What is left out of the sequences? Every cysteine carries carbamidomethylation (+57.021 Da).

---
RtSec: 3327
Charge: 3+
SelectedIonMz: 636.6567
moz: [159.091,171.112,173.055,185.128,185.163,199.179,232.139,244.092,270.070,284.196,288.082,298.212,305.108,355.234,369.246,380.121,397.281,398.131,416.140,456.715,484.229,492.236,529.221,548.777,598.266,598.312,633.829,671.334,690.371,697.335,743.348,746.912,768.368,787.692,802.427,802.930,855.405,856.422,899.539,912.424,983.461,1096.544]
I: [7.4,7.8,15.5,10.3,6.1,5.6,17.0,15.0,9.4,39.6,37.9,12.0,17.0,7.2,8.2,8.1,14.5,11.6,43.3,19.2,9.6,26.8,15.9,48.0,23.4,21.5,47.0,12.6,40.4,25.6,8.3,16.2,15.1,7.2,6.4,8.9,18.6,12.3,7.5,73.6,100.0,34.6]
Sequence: DGDQILAVIAGSAVNHDGR
How sure: 0.99
Not ruled out: none
Elemental formula: C79H130N26O29
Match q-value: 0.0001
Matched peaks:
| m/z | ion |
|---|---|
| 983.461 | y10 |
| 912.424 | y9 |
| 548.777 | y11++ |
| 633.829 | y13++ |
| 416.140 | b4 |
| 690.371 | y14++ |
| 284.196 | internal LAV |
| 288.082 | b3 |
| 1096.544 | y11 |
| 492.236 | y10++ |
| 697.335 | y6 |
| 598.266 | y5 |
| 598.312 | y12++ |
| 456.715 | y9++ |
| 855.405 | y8 |
| 232.139 | y2 |
| 746.912 | y15++ |
| 529.221 | b5 |
| 173.055 | b2 |
| 768.368 | y7 |
| 244.092 | internal DQ |
| 397.281 | internal ILAV |
| 298.212 | internal ILA |
| 398.131 | b4-H2O |
| 185.128 | internal LA |
| 484.229 | y4 |
| 270.070 | b3-H2O |
| 802.930 | y16-NH3++ 13C |
| 171.112 | internal AV |
| 355.234 | internal QIL |
| 802.427 | y16-NH3++ |

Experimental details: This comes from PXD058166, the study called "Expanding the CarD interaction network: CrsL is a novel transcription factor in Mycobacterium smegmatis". The sample was sourced from Mycolicibacterium smegmatis. Sample conditions: material: cells; genotype: ApeB-FLAG; treatment: anhydrotetracycline induction; dose: 10 ng/mL anhydrotetracycline; time: stationary phase (24 h); medium: Middlebrook 7H9 with 0.2% glycerol and 0.05% Tween 80; extract: anti-FLAG immunoprecipitation eluate. The enzyme used for digestion was trypsin. Note that the data were acquired on Orbitrap Fusion Lumos with HCD fragmentation.